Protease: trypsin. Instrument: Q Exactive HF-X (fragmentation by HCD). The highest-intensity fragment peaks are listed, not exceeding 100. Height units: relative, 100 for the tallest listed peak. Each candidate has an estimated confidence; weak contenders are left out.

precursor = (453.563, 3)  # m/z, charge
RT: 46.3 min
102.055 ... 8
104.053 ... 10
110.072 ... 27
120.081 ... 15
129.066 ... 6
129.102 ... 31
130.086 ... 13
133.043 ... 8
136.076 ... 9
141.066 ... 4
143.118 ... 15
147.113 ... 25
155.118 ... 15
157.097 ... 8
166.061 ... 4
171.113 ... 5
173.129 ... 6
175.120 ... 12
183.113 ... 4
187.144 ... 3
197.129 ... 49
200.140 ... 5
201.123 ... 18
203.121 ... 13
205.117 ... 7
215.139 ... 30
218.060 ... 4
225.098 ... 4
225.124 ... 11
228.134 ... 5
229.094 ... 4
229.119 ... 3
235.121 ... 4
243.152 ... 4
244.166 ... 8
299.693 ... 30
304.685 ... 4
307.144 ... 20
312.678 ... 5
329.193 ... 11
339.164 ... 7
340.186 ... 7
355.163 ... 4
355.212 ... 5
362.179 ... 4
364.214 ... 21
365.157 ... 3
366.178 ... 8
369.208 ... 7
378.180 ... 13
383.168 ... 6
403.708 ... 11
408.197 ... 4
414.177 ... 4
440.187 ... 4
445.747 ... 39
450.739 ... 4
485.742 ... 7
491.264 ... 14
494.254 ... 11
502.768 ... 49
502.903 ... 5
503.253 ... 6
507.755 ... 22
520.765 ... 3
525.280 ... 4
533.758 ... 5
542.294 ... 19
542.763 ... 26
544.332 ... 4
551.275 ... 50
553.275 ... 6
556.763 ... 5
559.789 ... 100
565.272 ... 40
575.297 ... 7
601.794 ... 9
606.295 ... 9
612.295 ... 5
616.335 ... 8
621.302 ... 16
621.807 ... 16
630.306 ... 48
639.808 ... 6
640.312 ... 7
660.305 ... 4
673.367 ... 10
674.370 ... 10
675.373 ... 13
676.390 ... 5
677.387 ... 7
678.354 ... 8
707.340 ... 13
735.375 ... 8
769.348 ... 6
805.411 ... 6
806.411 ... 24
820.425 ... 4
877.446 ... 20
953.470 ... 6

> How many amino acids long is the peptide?
13 amino acid residues.

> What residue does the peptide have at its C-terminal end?
Lysine, K.

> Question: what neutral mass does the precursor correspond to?
A neutral mass of 1357.667 Da follows from (m/z − 1.00728) × 3.

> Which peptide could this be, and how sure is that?
VGTSHGITDLAC(cam)K
Reliability: almost certain, 99%

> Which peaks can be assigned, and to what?
147.113: y1
307.144: y2
378.180: y3
491.264: y4
606.295: y5
707.340: y6
820.425: y7
877.446: y8
507.755: y9²⁺
551.275: y10²⁺
601.794: y11²⁺
630.306: y12²⁺
157.097: b2
130.086: y1-NH3
542.763: y10-NH3²⁺
621.302: y12-H2O²⁺
735.375: b8-H2O
129.102: a2
383.168: GTSH internal
110.072: imm. H
133.043: imm. C(cam)
621.807: y12-H2O²⁺ M+1